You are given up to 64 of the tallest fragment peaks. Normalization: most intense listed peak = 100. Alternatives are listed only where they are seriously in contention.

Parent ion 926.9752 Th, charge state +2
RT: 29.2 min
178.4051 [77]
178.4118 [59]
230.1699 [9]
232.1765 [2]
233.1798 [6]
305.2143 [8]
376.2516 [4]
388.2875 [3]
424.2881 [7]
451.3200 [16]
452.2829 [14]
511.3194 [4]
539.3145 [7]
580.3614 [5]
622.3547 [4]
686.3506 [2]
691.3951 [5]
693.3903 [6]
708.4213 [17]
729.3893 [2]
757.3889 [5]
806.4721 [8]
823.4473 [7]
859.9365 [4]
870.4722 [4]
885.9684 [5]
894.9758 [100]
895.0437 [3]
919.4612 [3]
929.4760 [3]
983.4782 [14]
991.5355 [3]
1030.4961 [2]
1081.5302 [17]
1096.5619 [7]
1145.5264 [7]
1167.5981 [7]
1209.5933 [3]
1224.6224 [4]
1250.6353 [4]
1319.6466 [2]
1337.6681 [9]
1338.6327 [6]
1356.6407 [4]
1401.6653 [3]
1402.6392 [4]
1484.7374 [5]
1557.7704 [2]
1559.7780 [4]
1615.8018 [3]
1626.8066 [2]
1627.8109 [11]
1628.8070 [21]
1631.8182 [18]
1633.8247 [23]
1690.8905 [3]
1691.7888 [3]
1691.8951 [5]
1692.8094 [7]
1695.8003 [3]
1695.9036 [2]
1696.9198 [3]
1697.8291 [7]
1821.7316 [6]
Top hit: [TMTpro]-FSM[Oxidation]ALC[Carbamidomethyl]DQEK[TMTpro] (near certain)
Modifications: a TMTpro tag on the N-terminus, oxidation on M3, carbamidomethylation on C6 and a TMTpro tag on K10
Molecular formula: C67[13C]14H131N15[15N]4O25S2
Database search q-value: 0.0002
Protein match: Cytosolic phospholipase A2 (PLA2G4A, P47712)
Protein positions: 146-155
Precursor neutral mass: 1851.936 Da
Residues whose order the peaks leave open: none
Assignments: 451.3200 y(1), 580.3614 y(2), 708.4213 y(3), 823.4473 y(4), 983.4782 y(5), 1096.5619 y(6), 1167.5981 y(7), 1401.6653 y(9), 452.2829 b(1), 539.3145 b(2), 686.3506 b(3), 757.3889 b(4), 870.4722 b(5), 1030.4961 b(6), 1145.5264 b(7), 1402.6392 b(9), 691.3951 y(3)-NH3, 1250.6353 y(8)-CH4SO, 1337.6681 y(9)-CH4SO, 622.3547 b(3)-CH4SO, 693.3903 b(4)-CH4SO, 806.4721 b(5)-CH4SO, 1081.5302 b(7)-CH4SO, 1209.5933 b(8)-CH4SO, 1338.6327 b(9)-CH4SO, 424.2881 a(1), 511.3194 a(2), 729.3893 a(4), 894.9758 parent-CH4SO^2, 305.2143 whole tag

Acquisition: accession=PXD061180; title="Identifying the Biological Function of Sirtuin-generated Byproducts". The sample was obtained from Homo sapiens. Digest: trypsin. Mass spectrometer: Orbitrap Fusion Lumos. Fragmentation method: HCD.